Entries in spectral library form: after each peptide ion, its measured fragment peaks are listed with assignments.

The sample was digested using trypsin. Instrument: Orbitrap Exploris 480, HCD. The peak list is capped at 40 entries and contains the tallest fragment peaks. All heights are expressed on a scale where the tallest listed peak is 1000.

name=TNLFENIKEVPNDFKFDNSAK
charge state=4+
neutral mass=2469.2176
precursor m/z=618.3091
#mass/charge,I,assignment
1282.604,437,y11+
1071.523,182,
956.474,158,y8+
860.448,138,
820.407,281,y14++ isotope
819.907,249,y14++
809.411,296,y7+
752.377,127,y19+++
714.686,242,y18+++
713.378,125,
691.338,121,y12++
681.317,640,y6+
665.661,175,y17+++
641.804,638,y11++
534.249,140,y5+
478.744,288,y8++
431.226,154,
419.223,192,y4+
405.209,132,y7++
391.156,137,
330.180,129,
327.128,251,internal PND
284.160,235,
277.118,127,internal FE
261.158,115,internal LF
249.122,125,internal FE-CO
244.092,168,internal EN
233.164,286,internal LF-CO
216.097,943,b2+
200.139,304,y2-H2O+
199.070,178,b2-NH3+
188.102,125,a2+
171.076,201,
159.112,149,
147.112,296,y1+
130.086,185,y1-NH3+
129.102,1000,y1-H2O+
129.065,385,
120.080,787,imm F
113.034,131,
Estimated confidence: very high, 99%

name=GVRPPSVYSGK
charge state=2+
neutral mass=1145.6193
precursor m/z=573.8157
#mass/charge,I,assignment
1019.514,109,
1018.531,126,
1000.520,226,b10+
972.518,112,y9-H2O+
943.489,236,b9+
915.505,252,a9+
906.429,157,
903.449,119,
856.467,362,b8+
834.434,256,y8+
828.468,311,a8+
793.348,87,
789.409,114,
718.370,145,
693.403,640,b7+
665.408,296,a7+
657.336,497,
631.337,67,
594.336,200,b6+
564.806,86,parent-H2O++
560.282,116,
545.273,79,
518.258,80,
454.228,192,y4+
339.164,128,
333.207,82,
313.197,361,b3+
291.165,509,y3+
225.122,69,
215.138,335,
204.133,595,y2+
197.128,186,
186.123,165,y2-H2O+
175.119,109,
147.112,547,y1+
136.075,593,imm Y
130.086,292,y1-NH3+
129.102,1000,a2+
120.080,69,
115.086,72,
Estimated confidence: very high, 99%

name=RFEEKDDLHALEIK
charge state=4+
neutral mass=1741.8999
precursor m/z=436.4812
#mass/charge,I,assignment
849.497,323,
848.494,136,
752.448,158,
651.409,130,
650.401,125,
621.297,178,b10++
585.777,145,b9++
573.361,134,y5+
562.259,153,b4+
540.280,121,
517.248,147,b8++
513.338,573,
503.248,105,
482.767,166,
460.708,195,b7++
433.218,277,b3+
425.253,594,
424.753,251,
405.222,91,a3+
390.856,100,b9+++
344.144,91,internal DDL
303.201,214,
272.171,182,
260.196,203,y2+
231.061,88,
229.118,105,
227.175,134,
211.143,116,
204.133,465,
203.066,135,
201.123,137,
199.180,761,
199.107,125,
186.124,104,
185.055,188,
171.113,99,
147.112,483,y1+
130.086,399,y1-NH3+
129.102,809,y1-H2O+
110.071,1000,imm H
Estimated confidence: very high, 99%